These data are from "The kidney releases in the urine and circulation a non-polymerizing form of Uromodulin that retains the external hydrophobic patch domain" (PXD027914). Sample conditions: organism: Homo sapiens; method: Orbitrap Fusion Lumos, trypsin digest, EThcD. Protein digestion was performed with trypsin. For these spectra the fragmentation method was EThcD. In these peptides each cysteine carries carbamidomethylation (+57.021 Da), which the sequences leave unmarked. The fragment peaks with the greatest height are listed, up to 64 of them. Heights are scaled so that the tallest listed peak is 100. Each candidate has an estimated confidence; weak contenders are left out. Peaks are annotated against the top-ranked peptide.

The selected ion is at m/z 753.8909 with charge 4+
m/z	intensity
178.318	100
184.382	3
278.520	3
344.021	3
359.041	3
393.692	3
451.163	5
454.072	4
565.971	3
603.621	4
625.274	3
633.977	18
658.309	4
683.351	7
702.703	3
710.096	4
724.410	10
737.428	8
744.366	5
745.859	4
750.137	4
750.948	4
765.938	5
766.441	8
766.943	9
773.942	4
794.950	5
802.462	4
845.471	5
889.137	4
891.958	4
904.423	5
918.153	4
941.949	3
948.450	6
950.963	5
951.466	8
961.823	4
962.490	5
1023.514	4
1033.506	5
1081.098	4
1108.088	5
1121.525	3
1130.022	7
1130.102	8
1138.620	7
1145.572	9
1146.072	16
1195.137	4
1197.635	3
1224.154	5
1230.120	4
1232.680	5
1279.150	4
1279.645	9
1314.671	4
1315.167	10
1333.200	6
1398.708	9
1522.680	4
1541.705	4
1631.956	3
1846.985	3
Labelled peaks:
| m/z | ion |
|---|---|
| 773.942 | y16++ |
| 802.462 | y17++ |
| 724.410 | z8 |
| 737.428 | z15++ |
| 765.938 | z16++ |
| 1195.137 | z25++ |
| 625.274 | c6 |
| 1145.572 | c23++ |
| 1279.150 | c26++ |
| 1314.671 | c27++ |
| 1398.708 | c29++ |
| 961.823 | c30+++ |
| 766.441 | z16++ isotope |
| 766.943 | z16++ 2nd isotope |
| 1146.072 | c23++ isotope |
| 1279.645 | c26++ isotope |
| 1315.167 | c27++ isotope |
Leading candidate: MNSAFGNDSLSALTGGKPEAVKPAPVAAPSK [probable]
Modified residues: none; Chemical formula: C131H214N36O43S; Error: -1.4 ppm; Intensity explained: 27%; Bond coverage: 9 of 30; Observed mass: 3011.534 Da